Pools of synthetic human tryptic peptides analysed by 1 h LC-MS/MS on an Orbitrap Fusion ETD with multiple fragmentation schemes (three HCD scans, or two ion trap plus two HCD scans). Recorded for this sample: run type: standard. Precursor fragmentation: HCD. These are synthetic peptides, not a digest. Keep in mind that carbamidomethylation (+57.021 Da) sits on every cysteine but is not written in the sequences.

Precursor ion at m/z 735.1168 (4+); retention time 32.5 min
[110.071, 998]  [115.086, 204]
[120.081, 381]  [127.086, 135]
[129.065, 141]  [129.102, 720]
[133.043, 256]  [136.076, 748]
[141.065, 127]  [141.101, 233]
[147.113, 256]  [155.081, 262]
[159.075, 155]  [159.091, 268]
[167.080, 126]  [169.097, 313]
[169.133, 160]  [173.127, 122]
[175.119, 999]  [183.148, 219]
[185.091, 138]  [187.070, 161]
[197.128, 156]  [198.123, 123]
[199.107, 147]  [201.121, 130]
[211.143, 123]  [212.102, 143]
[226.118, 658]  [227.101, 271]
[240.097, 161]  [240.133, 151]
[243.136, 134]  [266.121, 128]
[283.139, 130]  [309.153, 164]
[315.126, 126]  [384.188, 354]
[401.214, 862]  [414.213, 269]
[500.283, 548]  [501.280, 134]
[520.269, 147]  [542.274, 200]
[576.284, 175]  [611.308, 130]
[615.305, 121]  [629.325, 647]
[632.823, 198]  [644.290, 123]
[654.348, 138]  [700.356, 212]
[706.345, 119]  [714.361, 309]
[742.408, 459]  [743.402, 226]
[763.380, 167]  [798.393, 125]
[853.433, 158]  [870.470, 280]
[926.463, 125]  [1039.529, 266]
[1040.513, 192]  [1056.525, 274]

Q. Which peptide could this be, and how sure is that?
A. LYHQSKGPGAPQYPAGTQGEQLEVPER
Match probability: 99%

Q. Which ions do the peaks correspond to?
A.
175.119,y1
110.071,immonium H
401.214,y3
136.076,immonium Y
226.118,internal PQ
629.325,y5
500.283,y4
742.408,y6
384.188,y3-NH3
169.097,internal AP
714.361,b13^2+
870.470,y7
1056.525,y9
227.101,internal PE
414.213,b3
1039.529,b10
155.081,internal GP
141.101,internal AP-CO
542.274,b4
632.823,b12^2+
187.070,internal GE
169.133,internal VP-CO
853.433,y7-NH3
197.128,internal VP
159.075,internal GT
520.269,b10^2+
199.107,internal PE-CO
212.102,internal GPG
129.065,internal GA
127.086,internal GP-CO
243.136,internal LE
283.139,internal GPGA
611.308,y5-H2O
141.065,internal GT-H2O
798.393,b15^2+
198.123,internal PQ-CO

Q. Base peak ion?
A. m/z 175.119 is identified as y1, representing the last residue (R), charge 1+.

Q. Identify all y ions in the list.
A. y1, y3, y4, y5, y6, y7 and y9.

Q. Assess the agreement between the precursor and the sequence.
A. Using the theoretical m/z of 735.1177, one obtains an error of -1.2 ppm.